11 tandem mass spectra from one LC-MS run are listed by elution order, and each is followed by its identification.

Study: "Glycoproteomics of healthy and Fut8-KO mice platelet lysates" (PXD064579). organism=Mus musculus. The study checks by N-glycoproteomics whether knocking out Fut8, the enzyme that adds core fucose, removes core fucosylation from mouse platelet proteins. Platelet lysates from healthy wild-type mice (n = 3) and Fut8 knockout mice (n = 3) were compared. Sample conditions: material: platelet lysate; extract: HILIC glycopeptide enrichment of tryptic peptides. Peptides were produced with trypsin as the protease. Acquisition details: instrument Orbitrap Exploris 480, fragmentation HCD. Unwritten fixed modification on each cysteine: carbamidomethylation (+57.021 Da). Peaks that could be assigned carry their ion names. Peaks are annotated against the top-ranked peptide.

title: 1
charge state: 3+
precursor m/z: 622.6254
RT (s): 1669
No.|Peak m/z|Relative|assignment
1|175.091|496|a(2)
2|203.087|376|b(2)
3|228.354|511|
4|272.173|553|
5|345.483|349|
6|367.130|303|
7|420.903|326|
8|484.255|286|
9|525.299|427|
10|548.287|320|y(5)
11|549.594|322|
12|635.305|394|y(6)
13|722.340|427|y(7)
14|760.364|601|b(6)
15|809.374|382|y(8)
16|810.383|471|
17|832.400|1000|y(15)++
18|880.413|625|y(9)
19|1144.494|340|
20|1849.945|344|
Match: AMLCRQPEASSSSQASR (90%)
Precursor error: +1.3 ppm
Intensity explained: 52%
Order not shown by the fragments: A1-M2, L3-Q6, P7-E8, S13-R17

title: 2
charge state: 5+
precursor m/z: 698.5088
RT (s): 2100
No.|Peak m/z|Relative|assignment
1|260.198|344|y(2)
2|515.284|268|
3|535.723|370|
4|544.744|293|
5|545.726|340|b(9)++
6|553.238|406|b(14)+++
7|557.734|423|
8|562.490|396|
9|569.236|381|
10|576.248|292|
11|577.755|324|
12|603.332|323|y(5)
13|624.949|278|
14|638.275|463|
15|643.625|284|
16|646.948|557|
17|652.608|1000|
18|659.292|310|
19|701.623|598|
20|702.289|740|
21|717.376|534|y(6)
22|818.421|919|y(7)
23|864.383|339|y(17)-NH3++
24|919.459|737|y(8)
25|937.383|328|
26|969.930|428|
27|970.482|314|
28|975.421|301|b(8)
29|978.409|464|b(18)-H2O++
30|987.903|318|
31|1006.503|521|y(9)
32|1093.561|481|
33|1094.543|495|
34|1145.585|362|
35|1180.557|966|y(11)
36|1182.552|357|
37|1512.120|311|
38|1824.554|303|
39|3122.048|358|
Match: EQHQHSDLDSNQTHSAGTM[Oxidation]TSSSSTTNIDDLK (90%)
Precursor error: +1.3 ppm
Intensity explained: 36%
Order not shown by the fragments: E1-L8, S10-H14, S15-S21, I28-D30, L31-K32

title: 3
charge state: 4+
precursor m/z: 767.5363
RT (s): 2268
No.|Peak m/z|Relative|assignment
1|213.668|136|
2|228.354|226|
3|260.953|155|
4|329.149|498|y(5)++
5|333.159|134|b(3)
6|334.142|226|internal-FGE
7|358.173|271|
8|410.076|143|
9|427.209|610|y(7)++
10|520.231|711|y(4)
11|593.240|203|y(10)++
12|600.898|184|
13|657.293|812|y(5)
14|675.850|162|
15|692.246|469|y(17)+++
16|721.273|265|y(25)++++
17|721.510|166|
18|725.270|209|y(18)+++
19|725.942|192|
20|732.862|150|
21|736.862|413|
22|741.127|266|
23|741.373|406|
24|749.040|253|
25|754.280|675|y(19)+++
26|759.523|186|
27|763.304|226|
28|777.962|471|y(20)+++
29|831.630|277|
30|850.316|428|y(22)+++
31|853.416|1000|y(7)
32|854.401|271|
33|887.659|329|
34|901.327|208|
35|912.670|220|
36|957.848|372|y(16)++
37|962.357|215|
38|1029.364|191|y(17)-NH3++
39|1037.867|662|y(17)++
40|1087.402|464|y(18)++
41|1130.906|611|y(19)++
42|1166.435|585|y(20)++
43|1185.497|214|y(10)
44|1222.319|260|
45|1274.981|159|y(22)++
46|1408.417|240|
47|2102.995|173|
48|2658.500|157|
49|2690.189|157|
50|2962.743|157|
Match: GQFGEGCASVCDCDHSDGCDPVHGQCR (90%)
Precursor error: -0.2 ppm
Intensity explained: 62%
Order not shown by the fragments: G1-Q2, G4-E5, G6-C7, D12-D17, G18-D20, P21-V22, G24-R27

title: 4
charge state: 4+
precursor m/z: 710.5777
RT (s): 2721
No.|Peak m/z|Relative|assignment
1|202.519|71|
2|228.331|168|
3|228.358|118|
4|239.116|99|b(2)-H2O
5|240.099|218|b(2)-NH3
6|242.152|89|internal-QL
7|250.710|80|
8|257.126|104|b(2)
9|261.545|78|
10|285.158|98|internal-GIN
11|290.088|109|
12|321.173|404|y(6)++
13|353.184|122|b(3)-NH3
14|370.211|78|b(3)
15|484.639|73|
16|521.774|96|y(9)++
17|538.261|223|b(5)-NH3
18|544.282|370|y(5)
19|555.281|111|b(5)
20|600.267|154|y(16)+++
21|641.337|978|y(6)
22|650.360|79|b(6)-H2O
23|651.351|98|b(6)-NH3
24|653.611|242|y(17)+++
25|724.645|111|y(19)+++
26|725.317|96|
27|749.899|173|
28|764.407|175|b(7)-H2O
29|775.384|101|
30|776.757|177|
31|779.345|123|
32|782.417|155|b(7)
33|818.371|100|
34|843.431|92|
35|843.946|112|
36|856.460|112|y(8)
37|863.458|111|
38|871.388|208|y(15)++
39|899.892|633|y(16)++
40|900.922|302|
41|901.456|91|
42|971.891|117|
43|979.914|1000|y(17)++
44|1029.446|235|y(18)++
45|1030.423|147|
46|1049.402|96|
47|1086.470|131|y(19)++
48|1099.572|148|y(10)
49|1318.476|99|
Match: QQLQGINVCGGQCCHGWSKPPGSQR (99%)
Precursor error: -1.5 ppm
Intensity explained: 71%
Order not shown by the fragments: Q4-G5, G11-H15, S18-K19, P21-R25

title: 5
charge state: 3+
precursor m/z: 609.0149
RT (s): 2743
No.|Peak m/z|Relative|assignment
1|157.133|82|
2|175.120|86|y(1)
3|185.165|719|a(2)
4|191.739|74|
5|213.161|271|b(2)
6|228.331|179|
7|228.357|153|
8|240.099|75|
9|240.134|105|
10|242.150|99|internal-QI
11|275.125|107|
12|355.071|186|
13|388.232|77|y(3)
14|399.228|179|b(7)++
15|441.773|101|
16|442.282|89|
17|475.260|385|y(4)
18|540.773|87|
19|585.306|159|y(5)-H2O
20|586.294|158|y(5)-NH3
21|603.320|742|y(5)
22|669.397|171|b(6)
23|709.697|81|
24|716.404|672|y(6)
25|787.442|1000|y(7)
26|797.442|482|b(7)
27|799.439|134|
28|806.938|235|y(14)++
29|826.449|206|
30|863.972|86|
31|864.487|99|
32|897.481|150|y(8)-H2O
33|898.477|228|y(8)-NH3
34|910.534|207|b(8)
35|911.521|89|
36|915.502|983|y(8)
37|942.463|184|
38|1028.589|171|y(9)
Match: VIEKAQQIQALQSNVR (99%)
Precursor error: +0.6 ppm
Intensity explained: 77%
Order not shown by the fragments: V1-I2, E3-Q6, N14-V15

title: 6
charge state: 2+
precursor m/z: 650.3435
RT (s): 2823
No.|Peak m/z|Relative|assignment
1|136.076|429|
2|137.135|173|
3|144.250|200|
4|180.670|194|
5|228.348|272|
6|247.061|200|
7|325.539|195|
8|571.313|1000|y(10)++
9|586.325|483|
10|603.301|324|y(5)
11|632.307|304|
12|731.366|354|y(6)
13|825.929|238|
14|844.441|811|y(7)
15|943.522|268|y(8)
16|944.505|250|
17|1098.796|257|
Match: GTPTVLQHFSGR (90%)
Precursor error: -0.5 ppm
Intensity explained: 46%
Order not shown by the fragments: G1-T2, P3-T4, H8-R12

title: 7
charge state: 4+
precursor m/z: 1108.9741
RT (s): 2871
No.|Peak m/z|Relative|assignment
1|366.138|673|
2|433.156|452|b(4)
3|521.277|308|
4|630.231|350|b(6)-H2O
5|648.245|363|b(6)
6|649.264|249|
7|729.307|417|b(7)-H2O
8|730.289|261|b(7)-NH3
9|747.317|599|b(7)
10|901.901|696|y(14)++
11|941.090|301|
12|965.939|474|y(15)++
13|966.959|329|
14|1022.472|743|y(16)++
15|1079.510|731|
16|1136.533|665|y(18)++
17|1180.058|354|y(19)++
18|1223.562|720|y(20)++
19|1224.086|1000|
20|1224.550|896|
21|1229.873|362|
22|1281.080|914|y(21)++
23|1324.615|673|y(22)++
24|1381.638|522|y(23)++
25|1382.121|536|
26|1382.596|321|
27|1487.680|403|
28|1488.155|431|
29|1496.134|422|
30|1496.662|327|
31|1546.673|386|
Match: TDDTSQVTSDYETNNNSDSSDILQNEEEAECQREPQRK (90%)
Precursor error: -1.8 ppm
Intensity explained: 52%
Order not shown by the fragments: T1-T4, S5-Q6, T8-N15, D21-I22, N25-K38

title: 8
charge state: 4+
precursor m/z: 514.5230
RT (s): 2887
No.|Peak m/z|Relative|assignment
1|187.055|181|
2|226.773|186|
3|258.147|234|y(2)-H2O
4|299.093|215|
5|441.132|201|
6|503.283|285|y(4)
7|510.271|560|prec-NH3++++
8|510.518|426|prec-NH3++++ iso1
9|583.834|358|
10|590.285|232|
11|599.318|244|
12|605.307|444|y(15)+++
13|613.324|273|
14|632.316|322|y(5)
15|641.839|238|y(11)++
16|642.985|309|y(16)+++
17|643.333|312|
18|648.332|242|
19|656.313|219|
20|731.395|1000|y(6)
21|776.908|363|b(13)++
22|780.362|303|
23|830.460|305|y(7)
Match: KIKGCWDSIHVVEVQEK (90%)
Precursor error: +0.5 ppm
Intensity explained: 60%
Order not shown by the fragments: K3-W6, D7-H10, V14-K17

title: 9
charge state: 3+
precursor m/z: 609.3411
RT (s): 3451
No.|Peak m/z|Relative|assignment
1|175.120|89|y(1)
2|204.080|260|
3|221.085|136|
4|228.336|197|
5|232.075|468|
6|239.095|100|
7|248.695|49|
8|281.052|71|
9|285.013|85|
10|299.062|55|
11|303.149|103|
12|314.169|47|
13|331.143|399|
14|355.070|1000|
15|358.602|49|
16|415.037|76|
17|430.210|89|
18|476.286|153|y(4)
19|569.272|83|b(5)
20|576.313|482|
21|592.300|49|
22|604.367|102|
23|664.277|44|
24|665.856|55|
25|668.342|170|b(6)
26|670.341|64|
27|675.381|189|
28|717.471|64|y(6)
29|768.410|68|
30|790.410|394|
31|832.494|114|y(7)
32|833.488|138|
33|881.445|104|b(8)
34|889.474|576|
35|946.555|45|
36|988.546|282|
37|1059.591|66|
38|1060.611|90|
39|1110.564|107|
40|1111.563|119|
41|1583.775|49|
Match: ARPEDVVNLDLKSTLR (90%)
Precursor error: -2.3 ppm
Intensity explained: 11%
Order not shown by the fragments: A1-D5, V7-N8, L11-K12, S13-L15

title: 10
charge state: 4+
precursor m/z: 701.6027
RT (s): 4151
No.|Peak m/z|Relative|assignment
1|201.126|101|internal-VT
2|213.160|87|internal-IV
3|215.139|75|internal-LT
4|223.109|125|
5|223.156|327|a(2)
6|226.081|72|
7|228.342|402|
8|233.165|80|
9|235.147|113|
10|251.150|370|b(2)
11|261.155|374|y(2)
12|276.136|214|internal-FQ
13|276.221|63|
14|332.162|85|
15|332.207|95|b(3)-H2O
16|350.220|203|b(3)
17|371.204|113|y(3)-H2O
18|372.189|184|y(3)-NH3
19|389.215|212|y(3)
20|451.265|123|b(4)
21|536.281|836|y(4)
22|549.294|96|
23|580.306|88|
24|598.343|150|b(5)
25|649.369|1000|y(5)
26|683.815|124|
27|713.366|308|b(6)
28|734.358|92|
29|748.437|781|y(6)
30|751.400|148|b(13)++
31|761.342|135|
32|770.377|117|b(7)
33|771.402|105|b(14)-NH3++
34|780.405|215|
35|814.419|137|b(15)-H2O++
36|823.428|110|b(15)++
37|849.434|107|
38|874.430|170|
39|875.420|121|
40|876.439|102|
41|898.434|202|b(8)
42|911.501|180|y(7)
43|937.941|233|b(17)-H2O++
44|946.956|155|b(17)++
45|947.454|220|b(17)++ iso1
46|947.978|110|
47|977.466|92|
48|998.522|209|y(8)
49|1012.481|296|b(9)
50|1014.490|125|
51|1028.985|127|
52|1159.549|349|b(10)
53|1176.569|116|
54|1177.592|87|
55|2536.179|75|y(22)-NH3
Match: HIVTFDGQNFKLTGSCSYVIFQNK (99%)
Precursor error: +0.6 ppm
Intensity explained: 74%
Order not shown by the fragments: H1-I2, K11-T13, G14-S15, N23-K24

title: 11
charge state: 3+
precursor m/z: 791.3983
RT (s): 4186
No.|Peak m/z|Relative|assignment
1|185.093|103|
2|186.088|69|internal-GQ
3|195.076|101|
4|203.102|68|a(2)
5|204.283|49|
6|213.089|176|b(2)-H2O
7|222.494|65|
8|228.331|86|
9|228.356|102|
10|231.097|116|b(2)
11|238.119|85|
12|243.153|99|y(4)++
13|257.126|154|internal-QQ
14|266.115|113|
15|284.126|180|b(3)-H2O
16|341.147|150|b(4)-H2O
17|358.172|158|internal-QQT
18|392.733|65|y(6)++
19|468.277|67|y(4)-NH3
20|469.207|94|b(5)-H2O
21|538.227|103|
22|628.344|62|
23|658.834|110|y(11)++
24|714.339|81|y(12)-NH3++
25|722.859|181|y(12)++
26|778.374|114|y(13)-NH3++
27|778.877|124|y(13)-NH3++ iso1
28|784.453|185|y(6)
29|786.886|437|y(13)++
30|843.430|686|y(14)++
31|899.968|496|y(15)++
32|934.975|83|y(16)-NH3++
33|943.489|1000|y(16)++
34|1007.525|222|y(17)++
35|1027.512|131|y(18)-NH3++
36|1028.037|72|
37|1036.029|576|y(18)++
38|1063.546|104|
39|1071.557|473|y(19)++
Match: ETAGQSLLQQTQMGDIWPGRR (99%)
Precursor error: +1.2 ppm
Intensity explained: 86%
Order not shown by the fragments: E1-T2, T11-D15, I16-W17, P18-R21